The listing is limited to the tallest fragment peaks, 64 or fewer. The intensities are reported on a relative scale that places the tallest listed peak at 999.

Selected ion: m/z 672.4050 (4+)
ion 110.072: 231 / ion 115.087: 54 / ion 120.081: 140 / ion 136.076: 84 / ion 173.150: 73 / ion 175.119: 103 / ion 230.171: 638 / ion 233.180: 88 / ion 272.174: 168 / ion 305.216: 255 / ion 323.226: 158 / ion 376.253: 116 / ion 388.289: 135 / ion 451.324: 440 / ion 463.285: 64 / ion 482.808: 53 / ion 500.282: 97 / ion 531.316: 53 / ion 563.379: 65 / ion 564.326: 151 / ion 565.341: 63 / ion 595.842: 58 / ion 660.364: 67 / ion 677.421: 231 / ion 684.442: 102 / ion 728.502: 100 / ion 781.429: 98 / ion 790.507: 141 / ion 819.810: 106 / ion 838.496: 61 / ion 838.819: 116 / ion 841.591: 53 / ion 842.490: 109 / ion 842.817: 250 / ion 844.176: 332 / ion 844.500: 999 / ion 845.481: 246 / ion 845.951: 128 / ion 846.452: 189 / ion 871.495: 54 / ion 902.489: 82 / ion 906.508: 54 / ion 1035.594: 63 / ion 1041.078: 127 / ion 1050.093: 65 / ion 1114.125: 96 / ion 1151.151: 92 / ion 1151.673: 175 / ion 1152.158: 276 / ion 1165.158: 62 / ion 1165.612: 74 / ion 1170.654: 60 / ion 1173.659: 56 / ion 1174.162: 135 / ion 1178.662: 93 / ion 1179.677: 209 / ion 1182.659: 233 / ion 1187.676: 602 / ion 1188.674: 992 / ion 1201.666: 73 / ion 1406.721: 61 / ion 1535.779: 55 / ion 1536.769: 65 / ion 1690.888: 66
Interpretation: (+304.21)-ASTLLRDEELEEIK(+304.21)K(+304.21)
Match confidence: high, 99%
Close rivals: none
Chemical formula: C100[13C]21H207N23[15N]6O37
Calculated monoisotopic mass: 2685.5734 Da
Intensity explained: 22%
Organism: Mus musculus
Precursor neutral mass: 2685.591 Da
Order not fixed by the main ion series: R6-D7, L10-E11
Assigned peaks:
ion 110.072: 231 n/a / ion 115.087: 54 n/a / ion 120.081: 140 n/a / ion 136.076: 84 n/a / ion 173.150: 73 n/a / ion 175.119: 103 n/a / ion 230.171: 638 n/a / ion 233.180: 88 n/a / ion 272.174: 168 n/a / ion 305.216: 255 cleaved tag / ion 323.226: 158 n/a / ion 376.253: 116 b_1 / ion 388.289: 135 n/a / ion 451.324: 440 y_1 / ion 463.285: 64 b_2 / ion 482.808: 53 n/a / ion 500.282: 97 n/a / ion 531.316: 53 b_7^2+ / ion 563.379: 65 y_4^2+ / ion 564.326: 151 b_3 / ion 565.341: 63 n/a / ion 595.842: 58 b_8^2+ / ion 660.364: 67 b_9^2+ / ion 677.421: 231 b_4 / ion 684.442: 102 y_6^2+ / ion 728.502: 100 n/a / ion 781.429: 98 b_11^2+ / ion 790.507: 141 b_5 / ion 819.810: 106 n/a / ion 838.496: 61 n/a / ion 838.819: 116 n/a / ion 841.591: 53 n/a / ion 842.490: 109 n/a / ion 842.817: 250 n/a / ion 844.176: 332 n/a / ion 844.500: 999 n/a / ion 845.481: 246 n/a / ion 845.951: 128 b_12^2+ / ion 846.452: 189 b_12^2+ M+1 / ion 871.495: 54 n/a / ion 902.489: 82 b_13^2+ / ion 906.508: 54 n/a / ion 1035.594: 63 n/a / ion 1041.078: 127 n/a / ion 1050.093: 65 n/a / ion 1114.125: 96 n/a / ion 1151.151: 92 n/a / ion 1151.673: 175 n/a / ion 1152.158: 276 n/a / ion 1165.158: 62 n/a / ion 1165.612: 74 n/a / ion 1170.654: 60 n/a / ion 1173.659: 56 b_8-17 / ion 1174.162: 135 n/a / ion 1178.662: 93 n/a / ion 1179.677: 209 n/a / ion 1182.659: 233 n/a / ion 1187.676: 602 n/a / ion 1188.674: 992 n/a / ion 1201.666: 73 n/a / ion 1406.721: 61 n/a / ion 1535.779: 55 n/a / ion 1536.769: 65 n/a / ion 1690.888: 66 b_12

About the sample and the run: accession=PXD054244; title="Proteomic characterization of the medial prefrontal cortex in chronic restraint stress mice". The sample was prepared from Mus musculus. Sample details: material: medial prefrontal cortex. Digestion protease: trypsin. Instrument of acquisition: Orbitrap Fusion Lumos.